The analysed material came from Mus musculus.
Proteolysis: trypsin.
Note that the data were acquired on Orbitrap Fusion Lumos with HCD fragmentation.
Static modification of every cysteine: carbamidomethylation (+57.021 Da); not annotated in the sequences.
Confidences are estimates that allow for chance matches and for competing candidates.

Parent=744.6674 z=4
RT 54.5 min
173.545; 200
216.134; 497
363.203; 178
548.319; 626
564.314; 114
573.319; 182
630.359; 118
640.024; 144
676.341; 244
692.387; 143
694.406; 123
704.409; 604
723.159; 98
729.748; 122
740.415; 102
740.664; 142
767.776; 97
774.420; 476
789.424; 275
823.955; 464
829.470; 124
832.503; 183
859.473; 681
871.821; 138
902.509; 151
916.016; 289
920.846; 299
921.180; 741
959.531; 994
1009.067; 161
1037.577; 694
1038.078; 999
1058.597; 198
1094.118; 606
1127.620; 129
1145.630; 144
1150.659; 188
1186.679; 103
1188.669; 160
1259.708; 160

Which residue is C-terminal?
Residue: arginine (R).

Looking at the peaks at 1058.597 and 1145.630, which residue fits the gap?
The observed gap, 87.033, agrees with the residue mass of serine (S), 87.032.

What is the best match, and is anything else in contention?
SKFGANAILGVSLAVCKAGAVEKGVPLYR
Match confidence: 99%

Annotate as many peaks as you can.
216.134	b2
363.203	b3
548.319	y4
564.314	b12-H2O^2+
573.319	b12^2+
630.359	y12^2+
640.024	y18^3+
676.341	b7
694.406	y13^2+
704.409	y6
729.748	y21^3+
740.415	precursor-NH3^4+
740.664	precursor-NH3^4+ isotope
774.420	y14^2+
789.424	b8
823.955	y15^2+
832.503	y7
859.473	y16^2+
871.821	y26^3+
902.509	b9
916.016	y17^2+
920.846	y27^3+
921.180	y27^3+ isotope
959.531	b10
1009.067	y19^2+
1037.577	y20^2+
1038.078	y20^2+ isotope
1058.597	b11
1094.118	y21^2+
1127.620	b12-H2O
1145.630	b12
1150.659	y22^2+
1188.669	y11
1259.708	y12

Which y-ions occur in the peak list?
y4, y6, y7, y11, y12, y13, y14, y15, y16, y17, y18, y19, y20, y21, y22, y26 and y27.